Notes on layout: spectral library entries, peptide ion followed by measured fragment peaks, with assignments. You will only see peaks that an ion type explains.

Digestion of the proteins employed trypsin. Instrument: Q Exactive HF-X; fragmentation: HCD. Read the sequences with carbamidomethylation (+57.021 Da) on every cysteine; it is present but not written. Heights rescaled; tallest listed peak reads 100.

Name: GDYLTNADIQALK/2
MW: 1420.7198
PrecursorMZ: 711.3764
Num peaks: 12
129.10 8 y1-H2O
136.08 100 immonium Y
147.11 17 y1
331.24 11 y3
336.12 47 b3
459.30 11 y4
572.38 11 y5
687.41 14 y6
758.45 16 y7
872.49 29 y8
973.54 59 y9
1086.63 11 y10
Confidence: almost certain, 99%

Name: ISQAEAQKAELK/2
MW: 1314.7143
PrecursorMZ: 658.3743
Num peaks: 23
101.07 42 immonium Q
129.10 69 y1-H2O
130.09 13 y1-NH3
147.11 47 y1
173.13 14 a2
201.13 38 b2
216.10 17 int SQ
260.20 48 y2
287.14 13 int SQA
311.18 21 b3-H2O
329.19 15 b3
400.23 14 b4
460.28 13 y4
494.28 16 y9++
549.31 39 y10-H2O++
549.80 50 y10-NH3++
558.31 27 y10++
588.38 14 y5
601.83 100 y11++
787.48 43 y7
916.52 39 y8
987.56 57 y9
1056.54 24 b10
Confidence: almost certain, 99%